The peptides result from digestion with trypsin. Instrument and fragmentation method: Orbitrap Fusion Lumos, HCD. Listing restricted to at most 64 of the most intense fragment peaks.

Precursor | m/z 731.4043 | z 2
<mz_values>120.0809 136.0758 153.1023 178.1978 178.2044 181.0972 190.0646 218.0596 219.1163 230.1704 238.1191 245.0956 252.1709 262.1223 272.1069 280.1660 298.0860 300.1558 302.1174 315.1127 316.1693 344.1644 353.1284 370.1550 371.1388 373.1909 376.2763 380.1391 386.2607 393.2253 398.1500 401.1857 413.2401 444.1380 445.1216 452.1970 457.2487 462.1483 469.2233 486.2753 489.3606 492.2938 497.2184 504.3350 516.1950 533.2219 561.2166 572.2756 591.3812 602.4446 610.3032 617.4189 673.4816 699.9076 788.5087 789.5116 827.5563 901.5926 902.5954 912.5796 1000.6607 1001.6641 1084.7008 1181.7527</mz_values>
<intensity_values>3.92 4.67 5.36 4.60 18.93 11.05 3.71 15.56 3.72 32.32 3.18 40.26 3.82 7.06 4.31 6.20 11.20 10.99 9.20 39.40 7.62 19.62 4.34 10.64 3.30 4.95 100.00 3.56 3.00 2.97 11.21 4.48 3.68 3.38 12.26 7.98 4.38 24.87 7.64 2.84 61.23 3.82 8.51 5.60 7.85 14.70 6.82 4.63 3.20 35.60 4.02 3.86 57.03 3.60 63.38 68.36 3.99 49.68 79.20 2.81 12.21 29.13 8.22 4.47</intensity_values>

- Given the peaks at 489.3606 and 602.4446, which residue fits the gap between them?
  They sit 113.0840 apart, and that matches leucine or isoleucine (L/I) (residue mass 113.0841).

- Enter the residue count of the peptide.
  Residue count: 11.

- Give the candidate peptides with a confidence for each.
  {"C(cam)GPM(ox)VLDALIK(tmt)": "confident, 99%"}

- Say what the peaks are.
  376.2763	y1
489.3606	y2
602.4446	y3
673.4816	y4
788.5087	y5
901.5926	y6
1000.6607	y7
218.0596	b2
315.1127	b3
462.1483	b4
561.2166	b5
398.1500	b4-CH4SO
444.1380	b4-H2O
497.2184	b5-CH4SO
610.3032	b6-CH4SO
190.0646	a2
533.2219	a5
245.0956	int PM(ox)
300.1558	int LDA
302.1174	int GPM(ox)
344.1644	int PM(ox)V
401.1857	int GPM(ox)V
413.2401	int LDAL
457.2487	int PM(ox)VL
572.2756	int PM(ox)VLD
230.1704	intact tag

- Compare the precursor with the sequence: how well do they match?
  Theoretical m/z 731.4040; mass error +0.4 ppm.

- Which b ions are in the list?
  b2, b3, b4 and b5.